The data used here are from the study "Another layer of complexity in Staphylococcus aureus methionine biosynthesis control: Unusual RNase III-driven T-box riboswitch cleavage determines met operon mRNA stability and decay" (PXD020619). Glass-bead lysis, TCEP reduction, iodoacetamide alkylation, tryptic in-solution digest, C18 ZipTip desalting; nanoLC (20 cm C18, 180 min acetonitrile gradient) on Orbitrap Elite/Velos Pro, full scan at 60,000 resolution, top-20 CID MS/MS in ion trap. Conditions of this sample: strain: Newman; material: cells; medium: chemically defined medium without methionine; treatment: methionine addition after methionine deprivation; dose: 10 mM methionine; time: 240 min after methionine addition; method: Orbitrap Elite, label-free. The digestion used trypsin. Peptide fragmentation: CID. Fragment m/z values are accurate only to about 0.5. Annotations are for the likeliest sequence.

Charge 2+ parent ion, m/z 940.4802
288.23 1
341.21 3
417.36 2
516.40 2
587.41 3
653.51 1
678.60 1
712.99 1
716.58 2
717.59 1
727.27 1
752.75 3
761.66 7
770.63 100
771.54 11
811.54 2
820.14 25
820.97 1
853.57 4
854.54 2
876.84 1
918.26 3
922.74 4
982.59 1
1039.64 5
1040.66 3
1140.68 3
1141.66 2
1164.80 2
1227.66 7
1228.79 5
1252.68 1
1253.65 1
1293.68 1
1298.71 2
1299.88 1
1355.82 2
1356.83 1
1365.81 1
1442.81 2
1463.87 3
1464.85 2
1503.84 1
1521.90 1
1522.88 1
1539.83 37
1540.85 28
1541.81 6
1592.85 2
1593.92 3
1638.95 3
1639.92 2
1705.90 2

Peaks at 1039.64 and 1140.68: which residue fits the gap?
Here the gap is 101.04, a match for threonine (T) with its residue mass of 101.05.

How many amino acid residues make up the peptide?
Residue count: 18.

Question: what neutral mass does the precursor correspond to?
The expression (m/z − 1.00728) × 2 evaluates to 1878.946 Da.

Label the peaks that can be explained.
770.63 → y15^2+
1539.83 → y15
1540.85 → y15 isotope
820.14 → y16^2+
761.66 → y15-H2O^2+
1227.66 → y11
1228.79 → y11 isotope
1039.64 → y9
853.57 → y7
1140.68 → y10
341.21 → b3
587.41 → y5
1638.95 → y16
1463.87 → b15
1040.66 → y9 isotope
1593.92 → b16 isotope
1141.66 → y10 isotope
417.36 → y3
1355.82 → y13
1464.85 → b15 isotope
1592.85 → b16
854.54 → y7 isotope
1705.90 → b17
516.40 → y4
1639.92 → y16 isotope
1293.68 → b13
1356.83 → y13 isotope
653.51 → b7
982.59 → y8

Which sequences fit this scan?
1. (cam)-ALVPSGASTGEHEAVELR [probable]

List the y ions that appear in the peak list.
y3, y4, y5, y7, y8, y9, y10, y11, y13, y15 and y16.

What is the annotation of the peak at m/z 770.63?
m/z 770.63 = y15^2+; the last 15 residues (PSGASTGEHEAVELR), charge 2+.

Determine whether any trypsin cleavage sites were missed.
The peptide contains none.

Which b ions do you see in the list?
b3, b7, b13, b15, b16 and b17.